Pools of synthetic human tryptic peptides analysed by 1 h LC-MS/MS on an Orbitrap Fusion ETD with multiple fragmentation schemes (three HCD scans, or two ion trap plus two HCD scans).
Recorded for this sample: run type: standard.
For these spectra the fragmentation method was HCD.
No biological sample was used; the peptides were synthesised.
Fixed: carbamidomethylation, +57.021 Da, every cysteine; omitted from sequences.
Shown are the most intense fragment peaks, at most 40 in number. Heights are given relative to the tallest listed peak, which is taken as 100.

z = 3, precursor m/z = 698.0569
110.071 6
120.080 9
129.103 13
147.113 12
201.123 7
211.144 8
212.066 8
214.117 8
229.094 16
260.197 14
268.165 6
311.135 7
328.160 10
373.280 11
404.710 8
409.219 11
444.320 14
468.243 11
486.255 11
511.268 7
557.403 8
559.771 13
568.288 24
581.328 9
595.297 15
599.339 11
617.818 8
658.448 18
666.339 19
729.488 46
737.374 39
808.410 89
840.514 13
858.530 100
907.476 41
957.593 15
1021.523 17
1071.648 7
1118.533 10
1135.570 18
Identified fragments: 110.071 is imm H, 129.103 is y1-18, 147.113 is y1, 214.117 is internal VN, 229.094 is internal NN, 260.197 is y2, 328.160 is internal VNN, 373.280 is y3, 404.710 is b8(2+), 409.219 is b4, 444.320 is y4, 511.268 is b10(2+), 557.403 is y5, 559.771 is b11-17(2+), 568.288 is b11(2+), 595.297 is b5, 617.818 is b12(2+), 658.448 is y6, 666.339 is b6, 729.488 is y7, 737.374 is b7, 808.410 is b8, 840.514 is y8-18, 858.530 is y8, 907.476 is b9, 957.593 is y9, 1021.523 is b10, 1071.648 is y10, 1118.533 is b11-17, 1135.570 is b11
Hits:
1. SALHWAAAVNNVEATLALLK: 99%
Chemical formula: C95H154N26O27; Calculated mass: 2091.1477 Da; Precursor error: +0.6 ppm; Intensity explained: 88%; Measured neutral mass: 2091.149 Da; Residues the ladder does not order: S1-H4